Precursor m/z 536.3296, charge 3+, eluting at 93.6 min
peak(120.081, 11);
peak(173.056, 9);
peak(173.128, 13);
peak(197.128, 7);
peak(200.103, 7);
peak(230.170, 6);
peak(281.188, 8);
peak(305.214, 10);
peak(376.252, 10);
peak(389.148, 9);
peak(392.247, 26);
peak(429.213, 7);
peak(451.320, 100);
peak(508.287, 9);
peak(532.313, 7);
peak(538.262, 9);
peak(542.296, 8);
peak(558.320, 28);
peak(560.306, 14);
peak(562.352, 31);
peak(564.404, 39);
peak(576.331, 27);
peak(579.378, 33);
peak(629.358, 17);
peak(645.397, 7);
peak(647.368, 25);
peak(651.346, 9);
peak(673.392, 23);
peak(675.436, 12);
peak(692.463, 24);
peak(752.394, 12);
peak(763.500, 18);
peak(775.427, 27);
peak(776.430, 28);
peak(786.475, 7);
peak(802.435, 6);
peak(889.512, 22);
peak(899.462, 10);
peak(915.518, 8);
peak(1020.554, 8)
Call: LPYSVLLEIQK(+304.21) (firm)
Mods: a TMTpro tag on K11 | Monoisotopic mass: 1605.9666 Da | Intensity explained: 41% | Backbone bonds with an ion: 6 of 10 | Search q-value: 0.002
Annotated peaks: 305.214 = intact tag | 451.320 = y1 | 532.313 = a5 | 542.296 = b5-H2O | 560.306 = b5 | 562.352 = y2-NH3 | 579.378 = y2 | 645.397 = a6 | 673.392 = b6 | 675.436 = y3-NH3 | 692.463 = y3 | 786.475 = b7 | 915.518 = b8

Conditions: The sample originates from Rattus norvegicus. Sample details: material: hippocampus; time: young adult (8 weeks old at start); tmt mix: ethanol gavage and water gavage rats; fraction: 9. enzyme=trypsin. Instrument of acquisition: Q Exactive HF.